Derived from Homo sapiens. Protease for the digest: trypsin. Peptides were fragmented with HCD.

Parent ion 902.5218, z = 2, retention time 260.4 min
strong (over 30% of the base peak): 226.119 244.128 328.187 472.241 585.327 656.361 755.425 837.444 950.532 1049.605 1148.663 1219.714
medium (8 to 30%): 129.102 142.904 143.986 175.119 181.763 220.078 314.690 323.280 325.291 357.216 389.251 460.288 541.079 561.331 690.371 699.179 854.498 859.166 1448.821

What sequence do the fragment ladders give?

From precursor m/z 902.5218 and charge 2+, the neutral mass comes to 1803.029 Da.

y series, read from the C-terminus, starting from water plus a proton (19.018):
y1 175.119: +156.101 = R
y3 389.251: +214.132 = a gap that may be L/I + T (this step gives no order)
y4 460.288: +71.037 = A
y5 561.331: +101.043 = T
y6 690.371: +129.040 = E
y7 837.444: +147.073 = F
y8 950.532: +113.088 = L/I
y9 1049.605: +99.073 = V
y10 1148.663: +99.058 = V
y11 1219.714: +71.051 = A
Spacing between the final y ion and MH+: 584.32 = a gap, left open

b series (read from the N-terminus; start 1.007, a proton):
b2 244.128: +243.121 = a gap that may be D + K, or G + W, or R + S (this step gives no order)
b3 357.216: +113.088 = L/I
b4 472.241: +115.025 = D
b5 585.327: +113.086 = L/I
b6 656.361: +71.034 = A
b7 755.425: +99.064 = V
b8 854.498: +99.073 = V

The steps fix [243.121 Da]LDLAVVLFETA[214.132 Da]R, where a mass stands for residues that they leave open. Mass does not tell L from I, so L stands for either.

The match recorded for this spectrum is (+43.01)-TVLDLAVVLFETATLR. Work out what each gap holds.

- (+43.01)-TV: calculated 243.122, observed 243.121
- TL: calculated 214.132, observed 214.132
Peptide mass: 1803.014 Da (calculated).

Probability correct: 99%
Ions assigned: 175.119 is y1+ | 226.119 is b2-H2O+ | 244.128 is b2+ | 328.187 is internal VLD | 357.216 is b3+ | 389.251 is y3+ | 460.288 is y4+ | 472.241 is b4+ | 561.331 is y5+ | 585.327 is b5+ | 656.361 is b6+ | 690.371 is y6+ | 755.425 is b7+ | 837.444 is y7+ | 854.498 is b8+ | 950.532 is y8+ | 1049.605 is y9+ | 1148.663 is y10+ | 1219.714 is y11+